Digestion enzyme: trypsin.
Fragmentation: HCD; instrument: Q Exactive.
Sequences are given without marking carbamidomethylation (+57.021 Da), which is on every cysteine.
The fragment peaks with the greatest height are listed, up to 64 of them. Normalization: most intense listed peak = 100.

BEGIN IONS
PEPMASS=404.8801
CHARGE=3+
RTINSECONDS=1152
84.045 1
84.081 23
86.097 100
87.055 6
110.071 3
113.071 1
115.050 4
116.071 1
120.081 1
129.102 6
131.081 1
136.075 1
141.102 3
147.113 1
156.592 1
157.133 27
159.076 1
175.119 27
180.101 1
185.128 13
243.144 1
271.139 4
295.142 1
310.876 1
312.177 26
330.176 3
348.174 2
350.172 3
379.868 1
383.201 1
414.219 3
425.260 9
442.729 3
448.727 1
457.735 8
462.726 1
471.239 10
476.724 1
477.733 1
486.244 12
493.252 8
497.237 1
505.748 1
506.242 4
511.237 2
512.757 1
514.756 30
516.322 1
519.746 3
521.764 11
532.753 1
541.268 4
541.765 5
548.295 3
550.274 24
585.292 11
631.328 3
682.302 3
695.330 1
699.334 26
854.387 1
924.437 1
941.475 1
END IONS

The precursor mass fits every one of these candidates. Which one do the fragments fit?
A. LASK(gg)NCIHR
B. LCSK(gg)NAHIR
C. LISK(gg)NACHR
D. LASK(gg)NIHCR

The answer is A. b and y ions matched in the spectrum: 12 for A, 3 for B, 4 for C and 9 for D.

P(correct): 99%
Assigned peaks: 86.097 is immonium L/I; 514.756 is y7^2+; 157.133 is a2; 175.119 is y1; 312.177 is y2; 699.334 is y5; 550.274 is y8^2+; 185.128 is b2; 585.292 is y4; 471.239 is y6^2+; 425.260 is y3; 87.055 is immonium N; 541.765 is y8-NH3^2+; 506.242 is y7-NH3^2+; 541.268 is y8-H2O^2+; 330.176 is int SK(gg); 110.071 is immonium H; 350.172 is y5^2+; 682.302 is y5-NH3; 505.748 is y7-H2O^2+; 156.592 is y2^2+; 131.081 is int AS-CO; 462.726 is y6-NH3^2+; 159.076 is int AS; 924.437 is y6-NH3; 941.475 is y6